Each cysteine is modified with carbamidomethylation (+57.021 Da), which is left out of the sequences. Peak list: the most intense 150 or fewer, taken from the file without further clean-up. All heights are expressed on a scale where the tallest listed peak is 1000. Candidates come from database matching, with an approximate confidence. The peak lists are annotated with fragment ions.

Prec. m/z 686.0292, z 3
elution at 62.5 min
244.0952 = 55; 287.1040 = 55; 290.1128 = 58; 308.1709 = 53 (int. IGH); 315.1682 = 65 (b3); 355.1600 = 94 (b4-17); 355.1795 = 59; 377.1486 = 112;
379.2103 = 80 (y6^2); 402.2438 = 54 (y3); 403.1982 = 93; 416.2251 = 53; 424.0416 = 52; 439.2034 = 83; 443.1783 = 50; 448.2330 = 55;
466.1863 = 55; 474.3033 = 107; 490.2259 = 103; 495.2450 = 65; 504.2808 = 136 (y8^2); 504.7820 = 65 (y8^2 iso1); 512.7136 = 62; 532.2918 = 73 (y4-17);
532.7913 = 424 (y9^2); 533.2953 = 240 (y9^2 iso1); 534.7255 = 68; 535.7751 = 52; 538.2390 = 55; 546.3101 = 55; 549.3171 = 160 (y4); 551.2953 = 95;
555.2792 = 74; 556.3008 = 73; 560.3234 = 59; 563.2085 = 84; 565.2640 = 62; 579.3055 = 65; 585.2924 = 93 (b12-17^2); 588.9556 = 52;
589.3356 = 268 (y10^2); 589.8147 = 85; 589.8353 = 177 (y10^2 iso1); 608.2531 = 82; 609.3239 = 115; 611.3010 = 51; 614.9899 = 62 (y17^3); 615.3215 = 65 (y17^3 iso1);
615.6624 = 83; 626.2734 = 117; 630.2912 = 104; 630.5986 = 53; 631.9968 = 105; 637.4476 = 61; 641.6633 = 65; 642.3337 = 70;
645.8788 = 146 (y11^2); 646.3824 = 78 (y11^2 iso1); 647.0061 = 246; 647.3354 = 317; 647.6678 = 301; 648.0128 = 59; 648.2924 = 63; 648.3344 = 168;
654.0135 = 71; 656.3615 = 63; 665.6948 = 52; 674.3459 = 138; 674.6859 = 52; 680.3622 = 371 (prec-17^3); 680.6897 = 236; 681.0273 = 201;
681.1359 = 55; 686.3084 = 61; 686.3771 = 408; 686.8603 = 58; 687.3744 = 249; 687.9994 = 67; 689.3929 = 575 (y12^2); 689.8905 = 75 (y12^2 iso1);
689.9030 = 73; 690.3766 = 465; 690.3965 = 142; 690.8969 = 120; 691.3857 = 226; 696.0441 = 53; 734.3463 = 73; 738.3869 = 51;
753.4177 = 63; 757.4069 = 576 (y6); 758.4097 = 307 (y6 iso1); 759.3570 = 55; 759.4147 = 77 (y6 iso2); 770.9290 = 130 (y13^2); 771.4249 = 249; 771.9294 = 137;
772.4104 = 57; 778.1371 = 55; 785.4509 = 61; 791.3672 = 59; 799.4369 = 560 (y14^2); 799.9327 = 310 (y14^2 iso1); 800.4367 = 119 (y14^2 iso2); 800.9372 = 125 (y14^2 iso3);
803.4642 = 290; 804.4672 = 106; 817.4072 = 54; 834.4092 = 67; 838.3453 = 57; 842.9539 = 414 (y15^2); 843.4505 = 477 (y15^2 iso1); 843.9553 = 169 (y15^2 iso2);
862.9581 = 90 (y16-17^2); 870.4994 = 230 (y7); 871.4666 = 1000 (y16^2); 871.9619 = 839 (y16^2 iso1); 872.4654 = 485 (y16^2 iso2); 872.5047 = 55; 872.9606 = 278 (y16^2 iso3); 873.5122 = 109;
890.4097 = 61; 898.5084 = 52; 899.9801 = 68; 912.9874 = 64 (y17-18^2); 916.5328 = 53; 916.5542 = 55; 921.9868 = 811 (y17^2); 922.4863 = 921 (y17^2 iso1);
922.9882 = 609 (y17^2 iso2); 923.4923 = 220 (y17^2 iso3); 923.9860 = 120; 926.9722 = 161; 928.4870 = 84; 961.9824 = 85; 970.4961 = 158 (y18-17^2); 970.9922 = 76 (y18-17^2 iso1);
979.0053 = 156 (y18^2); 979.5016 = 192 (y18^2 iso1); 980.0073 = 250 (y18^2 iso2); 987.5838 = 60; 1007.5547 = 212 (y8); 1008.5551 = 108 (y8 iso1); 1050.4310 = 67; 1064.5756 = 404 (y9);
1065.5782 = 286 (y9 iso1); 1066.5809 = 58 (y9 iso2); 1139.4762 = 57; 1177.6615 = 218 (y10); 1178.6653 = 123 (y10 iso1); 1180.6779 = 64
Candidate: VNTGSGYSIIGHIAHFNLR
Chance of being right: 0.99
Modifications: none; Calculated mass: 2055.0650 Da; Precursor mass error: +0.4 ppm; Intensity explained: 60%; Observed mass: 2055.066 Da; Order not fixed by the main ion series: A14-H15, N17-R19

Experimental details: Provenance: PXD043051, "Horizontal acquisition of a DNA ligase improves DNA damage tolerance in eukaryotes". Sample source (organism): Adineta vaga. Digest: trypsin. Measured on timsTOF Pro.